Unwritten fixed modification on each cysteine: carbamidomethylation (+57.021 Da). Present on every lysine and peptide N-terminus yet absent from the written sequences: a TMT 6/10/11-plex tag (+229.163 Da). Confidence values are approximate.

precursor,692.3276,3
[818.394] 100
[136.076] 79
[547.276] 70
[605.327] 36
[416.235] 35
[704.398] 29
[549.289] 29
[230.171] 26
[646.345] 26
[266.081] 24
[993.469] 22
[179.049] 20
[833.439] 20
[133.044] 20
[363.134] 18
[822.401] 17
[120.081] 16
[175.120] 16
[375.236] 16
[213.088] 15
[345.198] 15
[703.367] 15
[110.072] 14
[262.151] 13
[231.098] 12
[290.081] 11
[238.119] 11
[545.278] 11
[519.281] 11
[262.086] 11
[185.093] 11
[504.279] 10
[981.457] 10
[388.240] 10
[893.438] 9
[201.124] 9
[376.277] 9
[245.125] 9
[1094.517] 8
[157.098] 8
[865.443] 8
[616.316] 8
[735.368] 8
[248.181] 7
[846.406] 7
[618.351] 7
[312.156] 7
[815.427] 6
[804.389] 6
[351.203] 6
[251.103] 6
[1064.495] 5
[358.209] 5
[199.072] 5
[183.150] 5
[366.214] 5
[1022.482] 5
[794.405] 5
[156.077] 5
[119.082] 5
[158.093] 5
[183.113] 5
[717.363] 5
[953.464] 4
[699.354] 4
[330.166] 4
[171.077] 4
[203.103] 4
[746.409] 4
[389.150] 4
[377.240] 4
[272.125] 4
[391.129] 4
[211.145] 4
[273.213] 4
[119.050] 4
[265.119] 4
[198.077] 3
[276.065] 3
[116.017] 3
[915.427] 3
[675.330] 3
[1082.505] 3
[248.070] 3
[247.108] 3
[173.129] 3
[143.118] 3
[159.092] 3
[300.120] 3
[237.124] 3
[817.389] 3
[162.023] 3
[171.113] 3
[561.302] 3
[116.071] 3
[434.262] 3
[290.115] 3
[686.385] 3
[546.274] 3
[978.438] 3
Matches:
  DAMVGN(deam)YTCEVTELSR 99%
Modifications: deamidation on N6 | Calculated monoisotopic mass: 2073.9550 Da | Precursor error: +2.9 ppm | Share of listed intensity explained: 67% | Bond coverage: 15 of 15 | Measured neutral mass: 2073.961 Da
Marked peaks: 133.044 (immonium C(cam)); 136.076 (immonium Y); 157.098 (int VG); 158.093 (y1-NH3); 173.129 (int VT-CO); 175.120 (y1); 183.113 (int VT-H2O); 201.124 (int VT); 203.103 (int TE-CO); 213.088 (int TE-H2O); 230.171 (whole tag); 231.098 (int TE); 237.124 (int YT-CO); 245.125 (y2-NH3); 247.108 (int YT-H2O); 262.086 (int TC); 262.151 (y2); 265.119 (int YT); 272.125 (int VGN(deam)); 290.081 (int CE); 312.156 (int EVT-H2O); 330.166 (int EVT); 345.198 (b1); 358.209 (y3-NH3); 375.236 (y3); 388.240 (a2); 389.150 (int CEV); 391.129 (int TCE); 416.235 (b2); 504.279 (y4); 519.281 (a3); 547.276 (b3); 605.327 (y5); 618.351 (a4); 646.345 (b4); 686.385 (y6-H2O); 703.367 (b5); 704.398 (y6); 815.427 (y7-H2O); 818.394 (b6); 833.439 (y7); 953.464 (a7); 981.457 (b7); 993.469 (y8); 1064.495 (b8-H2O); 1082.505 (b8); 1094.517 (y9)

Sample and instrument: The sample was prepared from Mus musculus. Experimental condition: strain: C57BL/6J; material: pancreatic islets.